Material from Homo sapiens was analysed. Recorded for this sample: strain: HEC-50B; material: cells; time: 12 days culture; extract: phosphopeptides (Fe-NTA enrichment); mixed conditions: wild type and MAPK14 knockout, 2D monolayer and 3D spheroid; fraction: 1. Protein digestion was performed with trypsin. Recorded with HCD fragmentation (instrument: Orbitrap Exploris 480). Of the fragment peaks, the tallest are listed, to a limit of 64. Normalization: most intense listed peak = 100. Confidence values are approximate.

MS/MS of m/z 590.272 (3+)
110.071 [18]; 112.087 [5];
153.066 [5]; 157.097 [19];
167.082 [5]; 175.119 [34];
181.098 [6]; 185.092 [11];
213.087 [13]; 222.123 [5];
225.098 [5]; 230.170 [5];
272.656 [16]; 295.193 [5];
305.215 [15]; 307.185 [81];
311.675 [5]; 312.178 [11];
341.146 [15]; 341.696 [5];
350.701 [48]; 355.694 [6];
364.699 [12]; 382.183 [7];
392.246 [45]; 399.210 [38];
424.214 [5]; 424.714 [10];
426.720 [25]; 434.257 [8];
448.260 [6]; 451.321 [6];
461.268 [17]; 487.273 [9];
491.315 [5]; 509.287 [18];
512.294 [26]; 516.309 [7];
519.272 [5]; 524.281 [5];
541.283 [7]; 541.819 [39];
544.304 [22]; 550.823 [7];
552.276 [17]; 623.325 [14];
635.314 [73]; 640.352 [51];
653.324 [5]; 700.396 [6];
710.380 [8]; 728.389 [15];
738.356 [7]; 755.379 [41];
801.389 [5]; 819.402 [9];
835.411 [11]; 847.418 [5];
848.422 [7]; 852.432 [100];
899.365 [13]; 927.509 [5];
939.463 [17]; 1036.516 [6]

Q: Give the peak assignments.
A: 852.432: y7; 635.314: b3-H3PO4; 640.352: y5; 392.246: b1; 755.379: y6; 399.210: y3; 175.119: y1; 512.294: y4; 426.720: y7 2+; 157.097: internal PS-CO; 110.071: Imm-H; 939.463: y8; 552.276: b2; 341.146: internal PDQ; 305.215: intact tag; 623.325: y5-NH3; 213.087: internal PD; 899.365: b5-H2O; 835.411: y7-NH3; 312.178: y2; 185.092: internal PS; 819.402: b5-H3PO4; 738.356: y6-NH3; 382.183: y3-NH3; 1036.516: y9; 524.281: a2; 225.098: internal SH; 167.082: internal PS-H2O; 112.087: Imm-R-NH3; 311.675: y5-H2O 2+

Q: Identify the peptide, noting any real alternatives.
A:
1. [TMTpro]-SC[Carbamidomethyl]T[Phospho]PSPDQISHR [98%]